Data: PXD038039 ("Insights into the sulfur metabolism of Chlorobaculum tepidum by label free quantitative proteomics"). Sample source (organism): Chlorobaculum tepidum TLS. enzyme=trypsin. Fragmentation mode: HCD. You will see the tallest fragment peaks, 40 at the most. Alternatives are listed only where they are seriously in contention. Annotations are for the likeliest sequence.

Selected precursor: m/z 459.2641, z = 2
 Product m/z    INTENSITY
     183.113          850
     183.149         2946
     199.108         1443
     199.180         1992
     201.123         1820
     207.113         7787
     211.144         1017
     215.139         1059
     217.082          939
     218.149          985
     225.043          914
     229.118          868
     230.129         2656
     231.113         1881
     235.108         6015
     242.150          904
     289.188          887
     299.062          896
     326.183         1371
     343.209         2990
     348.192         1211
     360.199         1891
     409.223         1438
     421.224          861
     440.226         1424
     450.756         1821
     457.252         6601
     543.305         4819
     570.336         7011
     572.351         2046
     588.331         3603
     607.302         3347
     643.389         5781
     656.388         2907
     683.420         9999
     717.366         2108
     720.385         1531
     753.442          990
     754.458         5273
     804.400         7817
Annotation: 683.420 y(6), 207.113 a(2), 570.336 y(5), 457.252 y(4), 235.108 b(2), 754.458 y(7), 343.209 y(3), 440.226 y(4)-NH3, 326.183 y(3)-NH3, 348.192 b(3)
Putative peptide: YALLNPAR
Probability: 99%
PTMs: none
Precursor error: +0.6 ppm
Bond coverage: 5 of 7
From protein: Alcohol dehydrogenase, iron-containing (CT1152, Q8KDA2)
Protein's organism: Chlorobaculum tepidum
Observed mass: 916.514 Da
Order taken from the database: P6-R8